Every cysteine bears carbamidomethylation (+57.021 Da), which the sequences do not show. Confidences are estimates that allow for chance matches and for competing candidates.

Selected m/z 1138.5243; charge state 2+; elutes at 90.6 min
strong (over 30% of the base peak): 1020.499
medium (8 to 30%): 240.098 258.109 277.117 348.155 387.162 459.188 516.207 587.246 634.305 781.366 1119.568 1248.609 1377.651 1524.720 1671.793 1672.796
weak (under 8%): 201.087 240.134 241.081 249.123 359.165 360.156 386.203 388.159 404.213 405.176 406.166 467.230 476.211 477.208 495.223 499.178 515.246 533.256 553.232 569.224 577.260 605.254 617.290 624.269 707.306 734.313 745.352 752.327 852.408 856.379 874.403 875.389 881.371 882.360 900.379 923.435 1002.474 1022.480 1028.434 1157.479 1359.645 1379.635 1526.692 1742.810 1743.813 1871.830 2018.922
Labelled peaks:
int EA 201.087
b2-H2O 240.098
int PAA 240.134
b2-NH3 241.081
int FT 249.123
b2 258.109
int FE 277.117
int FEA 348.155
y3-H2O 386.203
b3-H2O 387.162
y3 404.213
b3 405.176
int QFEA 476.211
int FEAF 495.223
y4-H2O 515.246
b4-H2O 516.207
y4 533.256
int FFEE 553.232
a5 577.260
b5-H2O 587.246
b5 605.254
int PAAFTE 617.290
y5 634.305
b6-H2O 734.313
b6 752.327
y6 781.366
y7 852.408
b7-NH3 882.360
y9 1020.499
b8 1028.434
y10 1119.568
b9 1157.479
y11 1248.609
y12-H2O 1359.645
y12 1377.651
y13 1524.720
y14 1671.793
y14+i 1672.796
y15 1742.810
y15+i 1743.813
y17 2018.922
Peptide: EQFEAFFEEVPAAFTEQEK
ID confidence: confident
Chemical formula: C105H146N22O35
Monoisotopic mass: 2275.0321 Da
Mass error: +0.9 ppm
Matched intensity: 86%
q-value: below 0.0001
Protein match: MGS-like domain-containing protein (SMACR_05730, A0A8S8ZBR0)
Protein's organism: Sordaria macrospora
Order taken from the database: E1-Q2, P11-A12, Q17-K19

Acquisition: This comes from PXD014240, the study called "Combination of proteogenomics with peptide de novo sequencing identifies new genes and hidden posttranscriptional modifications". Taxonomy: Sordaria macrospora. The sample: strain: R19027 (wild type); genotype: wild type; genome: PRJNA391581; material: mycelium; time: 7 days; medium: BMM liquid medium; method: trypsin digestion, pH 8. Proteolysis was carried out with trypsin.